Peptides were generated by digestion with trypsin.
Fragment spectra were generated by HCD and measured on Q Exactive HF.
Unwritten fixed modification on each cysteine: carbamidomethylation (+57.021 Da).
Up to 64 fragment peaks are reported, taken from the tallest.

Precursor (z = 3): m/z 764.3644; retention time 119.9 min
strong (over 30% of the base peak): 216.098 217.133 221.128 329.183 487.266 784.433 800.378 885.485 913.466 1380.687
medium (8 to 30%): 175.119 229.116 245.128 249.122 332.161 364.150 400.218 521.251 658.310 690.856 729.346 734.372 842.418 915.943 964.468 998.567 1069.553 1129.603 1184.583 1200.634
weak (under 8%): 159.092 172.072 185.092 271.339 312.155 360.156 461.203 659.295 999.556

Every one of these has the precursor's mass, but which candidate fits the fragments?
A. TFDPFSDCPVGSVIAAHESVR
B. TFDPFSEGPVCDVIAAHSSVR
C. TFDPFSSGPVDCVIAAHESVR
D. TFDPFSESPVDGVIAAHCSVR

Final answer: D, TFDPFSESPVDGVIAAHCSVR.

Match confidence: very high
Ion assignments: 175.119 -> y1, 521.251 -> y4, 658.310 -> y5, 729.346 -> y6, 800.378 -> y7, 913.466 -> y8, 1069.553 -> y10, 1184.583 -> y11, 690.856 -> y13 2+, 734.372 -> y14 2+, 842.418 -> y16 2+, 915.943 -> y17 2+, 964.468 -> y18 2+, 249.122 -> b2, 364.150 -> b3, 461.203 -> b4, 221.128 -> a2, 185.092 -> int. SP, 217.133 -> int. PF-CO, 245.128 -> int. PF, 312.155 -> int. PVD, 332.161 -> int. PFS, 360.156 -> int. FDP